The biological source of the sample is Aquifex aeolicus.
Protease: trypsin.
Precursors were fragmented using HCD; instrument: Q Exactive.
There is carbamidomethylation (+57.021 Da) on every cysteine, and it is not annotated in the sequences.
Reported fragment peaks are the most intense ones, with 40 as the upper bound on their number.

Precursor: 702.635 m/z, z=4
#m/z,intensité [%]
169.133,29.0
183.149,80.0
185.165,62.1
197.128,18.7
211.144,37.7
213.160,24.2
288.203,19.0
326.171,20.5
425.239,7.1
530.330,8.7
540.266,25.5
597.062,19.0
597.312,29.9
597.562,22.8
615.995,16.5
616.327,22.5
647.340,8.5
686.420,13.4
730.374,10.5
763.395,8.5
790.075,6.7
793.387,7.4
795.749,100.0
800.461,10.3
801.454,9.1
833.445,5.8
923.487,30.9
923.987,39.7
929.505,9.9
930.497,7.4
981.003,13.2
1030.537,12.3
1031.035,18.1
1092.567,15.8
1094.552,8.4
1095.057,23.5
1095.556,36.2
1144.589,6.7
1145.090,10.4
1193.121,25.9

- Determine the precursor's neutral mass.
  Applying (m/z − 1.00728) × 4 yields 2806.511 Da.

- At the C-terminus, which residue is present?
  Arginine [R].

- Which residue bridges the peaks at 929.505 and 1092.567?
  The gap amounts to 163.062; the matching residue is tyrosine (Y) at residue mass 163.063.

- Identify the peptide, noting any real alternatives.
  {"VIPLPVEVDPEKAEAKYENGVLEIR": "high"}

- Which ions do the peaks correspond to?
  288.203 (y(2)); 530.330 (y(4)); 686.420 (y(6)); 800.461 (y(7)); 929.505 (y(8)); 1092.567 (y(9)); 923.487 (y(16)++); 615.995 (y(16)+++); 981.003 (y(17)++); 1030.537 (y(18)++); 1095.057 (y(19)++); 730.374 (y(19)+++); 1144.589 (y(20)++); 763.395 (y(20)+++); 1193.121 (y(21)++); 795.749 (y(21)+++); 833.445 (y(22)+++); 213.160 (b(2)); 185.165 (a(2)); 169.133 (internal PV-CO); 183.149 (internal IP-CO); 197.128 (internal PV); 211.144 (internal IP); 326.171 (internal PVE); 425.239 (internal PVEV); 540.266 (internal PVEVD); 616.327 (y(16)+++ 13C); 923.987 (y(16)++ 13C); 1031.035 (y(18)++ 13C); 1095.556 (y(19)++ 13C); 1145.090 (y(20)++ 13C)